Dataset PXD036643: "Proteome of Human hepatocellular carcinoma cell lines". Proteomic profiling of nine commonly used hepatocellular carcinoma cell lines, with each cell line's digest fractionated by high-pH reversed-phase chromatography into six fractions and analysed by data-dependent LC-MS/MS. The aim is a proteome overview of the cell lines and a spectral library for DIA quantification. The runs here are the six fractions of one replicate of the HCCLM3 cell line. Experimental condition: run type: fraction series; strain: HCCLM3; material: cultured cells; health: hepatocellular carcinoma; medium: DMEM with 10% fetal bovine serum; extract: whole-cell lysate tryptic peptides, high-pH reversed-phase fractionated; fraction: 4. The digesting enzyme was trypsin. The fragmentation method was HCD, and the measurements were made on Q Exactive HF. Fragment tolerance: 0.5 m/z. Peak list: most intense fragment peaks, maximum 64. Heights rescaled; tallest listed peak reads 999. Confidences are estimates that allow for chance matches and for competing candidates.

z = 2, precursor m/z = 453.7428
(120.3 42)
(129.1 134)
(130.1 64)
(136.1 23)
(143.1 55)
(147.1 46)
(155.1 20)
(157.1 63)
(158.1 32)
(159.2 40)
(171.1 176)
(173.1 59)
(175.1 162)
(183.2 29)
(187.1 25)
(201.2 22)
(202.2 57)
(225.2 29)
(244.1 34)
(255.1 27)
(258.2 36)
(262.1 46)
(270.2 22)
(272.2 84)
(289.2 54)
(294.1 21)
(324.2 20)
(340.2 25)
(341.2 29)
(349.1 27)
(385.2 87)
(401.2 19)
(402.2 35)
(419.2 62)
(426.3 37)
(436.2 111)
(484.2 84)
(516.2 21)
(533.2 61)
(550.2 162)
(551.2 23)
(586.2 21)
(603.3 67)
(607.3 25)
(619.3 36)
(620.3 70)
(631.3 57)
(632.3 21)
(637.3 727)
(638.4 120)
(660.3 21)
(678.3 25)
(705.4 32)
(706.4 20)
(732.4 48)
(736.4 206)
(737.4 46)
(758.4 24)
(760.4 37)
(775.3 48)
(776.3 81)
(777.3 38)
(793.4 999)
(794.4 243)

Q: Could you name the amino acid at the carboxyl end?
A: Residue: arginine (R).

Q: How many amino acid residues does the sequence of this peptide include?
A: It has 8 residues.

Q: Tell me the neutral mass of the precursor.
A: With 1.00728 as the proton mass, (m/z − 1.00728) × 2 = 905.471 Da.

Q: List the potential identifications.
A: IGVSNFNR
How sure: firm, 98%

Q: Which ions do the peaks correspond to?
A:
143.1  a2
157.1  y1-18
171.1  b2
175.1  y1
270.2  b3
272.2  y2-17
289.2  y2
419.2  y3-17
436.2  y3
533.2  y4-17
550.2  y4
551.2  y4+i
619.3  y5-18
620.3  y5-17
637.3  y5
638.4  y5+i
732.4  b7
736.4  y6
737.4  y6+i
775.3  y7-18
776.3  y7-17
777.3  y7-17+i
793.4  y7
794.4  y7+i

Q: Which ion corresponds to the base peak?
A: The annotation at m/z 793.4 is y7, which stands for the last 7 residues (GVSNFNR), charge 1+.

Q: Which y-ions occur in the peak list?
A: y1, y2, y3, y4, y5, y6 and y7.

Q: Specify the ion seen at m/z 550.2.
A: The peak at m/z 550.2 comes from y4, that is, the last 4 residues (NFNR), charge 1+.